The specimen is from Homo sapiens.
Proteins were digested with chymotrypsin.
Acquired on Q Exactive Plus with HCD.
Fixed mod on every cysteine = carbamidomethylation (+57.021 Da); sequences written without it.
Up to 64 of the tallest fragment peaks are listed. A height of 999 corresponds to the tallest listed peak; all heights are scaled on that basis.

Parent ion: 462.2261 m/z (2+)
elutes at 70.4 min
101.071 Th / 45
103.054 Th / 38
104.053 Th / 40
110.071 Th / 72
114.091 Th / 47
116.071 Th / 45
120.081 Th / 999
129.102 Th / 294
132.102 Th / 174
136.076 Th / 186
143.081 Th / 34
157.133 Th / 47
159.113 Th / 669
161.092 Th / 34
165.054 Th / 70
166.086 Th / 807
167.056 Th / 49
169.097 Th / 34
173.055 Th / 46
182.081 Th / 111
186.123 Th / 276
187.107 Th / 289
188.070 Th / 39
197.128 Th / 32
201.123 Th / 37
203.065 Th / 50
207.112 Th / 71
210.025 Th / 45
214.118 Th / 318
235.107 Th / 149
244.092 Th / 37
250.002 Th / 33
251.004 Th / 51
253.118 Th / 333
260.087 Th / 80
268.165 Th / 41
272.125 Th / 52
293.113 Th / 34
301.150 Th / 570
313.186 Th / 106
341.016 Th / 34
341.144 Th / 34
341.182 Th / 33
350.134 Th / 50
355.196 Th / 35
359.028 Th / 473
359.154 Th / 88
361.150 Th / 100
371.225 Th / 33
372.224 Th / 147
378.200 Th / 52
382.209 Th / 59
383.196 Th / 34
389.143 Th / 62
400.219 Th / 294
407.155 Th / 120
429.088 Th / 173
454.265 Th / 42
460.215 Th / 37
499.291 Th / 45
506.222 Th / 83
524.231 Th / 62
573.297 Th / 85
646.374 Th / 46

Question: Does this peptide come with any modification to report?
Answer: No.

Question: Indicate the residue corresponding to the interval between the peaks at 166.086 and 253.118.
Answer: They sit 87.032 apart, and that matches serine (S) (residue mass 87.032).

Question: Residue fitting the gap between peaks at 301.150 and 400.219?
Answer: The residue matching the gap of 99.069 is valine (V), residue mass 99.068.

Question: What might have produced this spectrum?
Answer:
- SVNVVGDSF 99%

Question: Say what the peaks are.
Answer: immonium F = 120.081 | y1 = 166.086 | a2 = 159.113 | b3 = 301.150 | y2 = 253.118 | internal-VN = 214.118 | b4 = 400.219 | b2 = 187.107 | internal-VN-CO = 186.123 | y2-H2O = 235.107 | a4 = 372.224 | y4-H2O = 407.155 | internal-VNV = 313.186 | internal-VGDS = 359.154 | y5-H2O = 506.222 | internal-GDS = 260.087 | y5 = 524.231 | b4-H2O = 382.209 | internal-VGD = 272.125 | internal-DS = 203.065 | y3-H2O = 350.134 | internal-GD = 173.055 | b5 = 499.291 | b2-H2O = 169.097 | b4-NH3 = 383.196

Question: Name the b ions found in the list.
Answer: b2, b3, b4 and b5.

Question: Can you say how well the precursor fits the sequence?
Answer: Calculation gives m/z 462.2271, hence an error of -2.1 ppm.

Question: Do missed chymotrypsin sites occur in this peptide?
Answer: No missed cleavages.

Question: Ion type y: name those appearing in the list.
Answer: y1, y2 and y5.